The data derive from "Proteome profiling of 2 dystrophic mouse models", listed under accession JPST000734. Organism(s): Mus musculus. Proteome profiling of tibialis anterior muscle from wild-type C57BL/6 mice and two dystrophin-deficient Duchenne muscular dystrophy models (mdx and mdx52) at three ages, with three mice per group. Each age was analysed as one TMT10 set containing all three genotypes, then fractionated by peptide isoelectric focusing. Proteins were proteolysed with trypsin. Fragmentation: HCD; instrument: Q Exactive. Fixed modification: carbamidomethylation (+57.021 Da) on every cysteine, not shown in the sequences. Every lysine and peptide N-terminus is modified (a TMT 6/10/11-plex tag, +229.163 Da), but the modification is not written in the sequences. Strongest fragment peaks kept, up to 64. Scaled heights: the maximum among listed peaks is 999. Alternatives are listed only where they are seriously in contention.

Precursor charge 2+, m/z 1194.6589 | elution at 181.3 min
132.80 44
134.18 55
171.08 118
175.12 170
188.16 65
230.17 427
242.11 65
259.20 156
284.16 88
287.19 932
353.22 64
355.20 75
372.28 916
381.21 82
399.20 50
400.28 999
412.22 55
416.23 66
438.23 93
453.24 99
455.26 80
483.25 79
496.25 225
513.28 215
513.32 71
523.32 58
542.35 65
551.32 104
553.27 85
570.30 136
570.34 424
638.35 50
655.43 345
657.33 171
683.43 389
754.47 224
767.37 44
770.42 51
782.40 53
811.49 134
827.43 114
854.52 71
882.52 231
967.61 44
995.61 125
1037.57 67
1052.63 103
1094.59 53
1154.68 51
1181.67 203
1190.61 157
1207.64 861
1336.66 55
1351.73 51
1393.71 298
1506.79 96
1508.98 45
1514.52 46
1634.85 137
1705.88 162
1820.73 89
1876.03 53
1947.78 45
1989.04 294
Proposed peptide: GLP[+15.9949]GIAGALGEP[+15.9949]GPLGISGPP[+15.9949]GAR [0.75]
Precursor neutral mass: 2387.303 Da
Peak annotations: 175.12 (y1+ +R); 416.23 (y4+ +P[+15.9949]GA); 513.28 (y5+ +P); 570.30 (y6+ +G); 657.33 (y7+ +S); 770.42 (y8+ +I); 827.43 (y9+ +G); 1037.57 (y11+ +PL); 1094.59 (y12+ +G); 1207.64 (y13+ +P[+15.9949]); 1393.71 (y15+ +GE); 1506.79 (y16+ +L); 1634.85 (y18+ +GA); 1705.88 (y19+ +A); 1989.04 (y22+ +P[+15.9949]GI); 287.19 (b1+ +G); 400.28 (b2+ +L); 513.32 (b3+ +P[+15.9949]); 570.34 (b4+ +G); 683.43 (b5+ +I); 754.47 (b6+ +A); 811.49 (b7+ +G); 882.52 (b8+ +A); 995.61 (b9+ +L); 1052.63 (b10+ +G); 1181.67 (b11+ +E); 1351.73 (b13+ +P[+15.9949]G); 1876.03 (b19+); 399.20 (y4-NH3+); 496.25 (y5-NH3+); 553.27 (y6-NH3+); 1190.61 (y13-NH3+); 259.20 (a1+); 372.28 (a2+); 542.35 (a4+); 655.43 (a5+); 854.52 (a8+); 967.61 (a9+); 171.08 (internal-P[+15.9949]G); 242.11 (internal-SGP); 284.16 (internal-LP[+15.9949]G); 355.20 (internal-P[+15.9949]GIA); 381.21 (internal-P[+15.9949]GPL); 412.22 (internal-P[+15.9949]GIAG); 438.23 (internal-P[+15.9949]GPLG); 483.25 (internal-P[+15.9949]GIAGA); 551.32 (internal-P[+15.9949]GPLGI); 230.17 (intact tag)